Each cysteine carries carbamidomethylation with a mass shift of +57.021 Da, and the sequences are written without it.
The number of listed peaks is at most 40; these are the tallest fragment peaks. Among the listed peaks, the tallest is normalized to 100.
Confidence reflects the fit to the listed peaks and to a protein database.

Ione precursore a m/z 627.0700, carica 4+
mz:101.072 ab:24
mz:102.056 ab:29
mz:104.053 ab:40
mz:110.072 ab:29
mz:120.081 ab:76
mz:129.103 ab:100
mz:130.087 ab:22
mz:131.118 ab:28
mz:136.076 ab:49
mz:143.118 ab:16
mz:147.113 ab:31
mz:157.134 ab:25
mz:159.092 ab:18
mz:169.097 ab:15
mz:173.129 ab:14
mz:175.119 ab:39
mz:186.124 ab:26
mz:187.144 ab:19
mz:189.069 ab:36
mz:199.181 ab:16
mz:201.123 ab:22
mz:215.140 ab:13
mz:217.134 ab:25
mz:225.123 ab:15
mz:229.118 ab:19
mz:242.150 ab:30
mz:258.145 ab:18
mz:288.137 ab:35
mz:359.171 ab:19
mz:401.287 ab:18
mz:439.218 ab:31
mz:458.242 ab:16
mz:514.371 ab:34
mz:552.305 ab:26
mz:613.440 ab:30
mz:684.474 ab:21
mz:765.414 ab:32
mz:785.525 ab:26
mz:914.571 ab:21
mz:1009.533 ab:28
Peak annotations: 147.113 -> y1 +K, 439.218 -> y3 +YE, 552.305 -> y4 +L, 765.414 -> y6 +NV, 1009.533 -> y8 +PF, 189.069 -> b2 +MG, 288.137 -> b3 +V, 129.103 -> y1-H2O, 130.087 -> y1-NH3, 258.145 -> y2-H2O, 359.171 -> internal PFN, 458.242 -> internal PFNV, 102.056 -> Imm-E, 104.053 -> Imm-M, 110.072 -> Imm-H, 120.081 -> Imm-F, 136.076 -> Imm-Y
ID: MGVVECAKHELLQ[Deamidated]PFNVLYEK (possible); alternatively MGVVECAKHELLQPFNVLYEK via the M+1 peak (possible)
Deamidation and a 13C precursor both add about 1 Da.
Source protein: Proliferation-associated protein 2G4 (PA2G4, Q9UQ80)
Position in protein: 291-311

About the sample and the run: Sample organism: Homo sapiens. Conditions of this sample: material: peripheral blood mononuclear cells; treatment: untreated control; extract: cytoplasmic proteins; method: LC-MS/MS, Q Exactive. The protease here was trypsin. Fragmentation was carried out by HCD.